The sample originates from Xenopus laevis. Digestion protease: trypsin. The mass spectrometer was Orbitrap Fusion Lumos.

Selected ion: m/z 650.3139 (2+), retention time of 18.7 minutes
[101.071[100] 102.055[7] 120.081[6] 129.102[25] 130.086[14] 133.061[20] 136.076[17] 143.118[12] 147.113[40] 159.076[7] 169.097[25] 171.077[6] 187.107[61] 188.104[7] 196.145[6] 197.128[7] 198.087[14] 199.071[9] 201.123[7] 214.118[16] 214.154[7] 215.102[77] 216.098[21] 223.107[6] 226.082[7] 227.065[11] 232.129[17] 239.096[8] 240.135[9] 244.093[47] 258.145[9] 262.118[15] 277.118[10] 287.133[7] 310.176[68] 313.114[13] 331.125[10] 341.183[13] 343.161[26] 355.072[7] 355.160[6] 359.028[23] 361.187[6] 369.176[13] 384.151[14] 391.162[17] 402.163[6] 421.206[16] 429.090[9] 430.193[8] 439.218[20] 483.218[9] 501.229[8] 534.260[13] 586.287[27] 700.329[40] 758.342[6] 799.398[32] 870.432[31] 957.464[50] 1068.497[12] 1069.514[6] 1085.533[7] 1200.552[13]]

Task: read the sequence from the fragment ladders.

The precursor appears at m/z 650.3139 with charge 2+; its neutral mass is 1298.613 Da.

y series (read from the C-terminus; start 19.018, water plus a proton):
y1 147.113: +128.095 = K
y2 310.176: +163.063 = Y
y3 439.218: +129.042 = E
y4 586.287: +147.069 = F
y5 700.329: +114.042 = N
y6 799.398: +99.069 = V
y7 870.432: +71.034 = A
y8 957.464: +87.032 = S
y9 1085.533: +128.069 = Q
y10 1200.552: +115.019 = D
Difference between MH+ and the last y ion: 99.07 = V

b fragments, read from the N-terminus, starting with one proton (1.007):
b2 215.102: +214.095 = a gap (could be D + V, in either order)
b3 343.161: +128.059 = Q
b4 430.193: +87.032 = S
b5 501.229: +71.036 = A

Peptide: VDQSAVNFEYK | calculated mass: 1298.614 Da.

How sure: confident
Annotated peaks:
* 101.07 = imm(Q)
* 102.06 = imm(E)
* 120.08 = imm(F)
* 129.10 = y_1-H2O
* 130.09 = y_1-NH3
* 136.08 = imm(Y)
* 147.11 = y_1
* 159.08 = SA internal
* 187.11 = a_2
* 188.10 = QS-CO internal
* 198.09 = QS-H2O internal
* 214.12 = VN internal
* 215.10 = b_2
* 216.10 = QS internal
* 240.14 = SAV-H2O internal
* 244.09 = DQ internal
* 258.15 = SAV internal
* 262.12 = NF internal
* 277.12 = FE internal
* 287.13 = QSA internal
* 310.18 = y_2
* 313.11 = DQS-H2O internal
* 331.13 = DQS internal
* 343.16 = b_3
* 361.19 = VNF internal
* 391.16 = NFE internal
* 402.16 = DQSA internal
* 421.21 = y_3-H2O
* 430.19 = b_4
* 439.22 = y_3
* 483.22 = b_5-H2O
* 501.23 = b_5
* 534.26 = y_9-H2O 2+
* 586.29 = y_4
* 700.33 = y_5
* 799.40 = y_6
* 870.43 = y_7
* 957.46 = y_8
* 1068.50 = y_9-NH3
* 1085.53 = y_9
* 1200.55 = y_10